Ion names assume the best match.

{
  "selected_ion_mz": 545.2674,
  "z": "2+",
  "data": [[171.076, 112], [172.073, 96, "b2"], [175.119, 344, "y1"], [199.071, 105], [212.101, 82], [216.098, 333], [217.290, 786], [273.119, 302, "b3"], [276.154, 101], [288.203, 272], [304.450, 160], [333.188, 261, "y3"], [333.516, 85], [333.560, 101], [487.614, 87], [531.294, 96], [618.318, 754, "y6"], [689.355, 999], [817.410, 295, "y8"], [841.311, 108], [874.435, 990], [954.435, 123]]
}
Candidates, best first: {"NGTAQTPSASR": 0.55, "GNGTAQSADLR": 0.40}
More than one peptide fits the precursor and some of the fragments.

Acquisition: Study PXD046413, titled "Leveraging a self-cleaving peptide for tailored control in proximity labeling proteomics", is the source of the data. The sample was prepared from Homo sapiens. Experimental condition: material: cells; extract: streptavidin pull-down of biotinylated proteins. Peptides were produced with trypsin as the protease. The mass spectrometer used for acquisition was Q Exactive HF. Peaks come from MaxQuant's processed lists, in which most multiply charged fragments are given as 1+.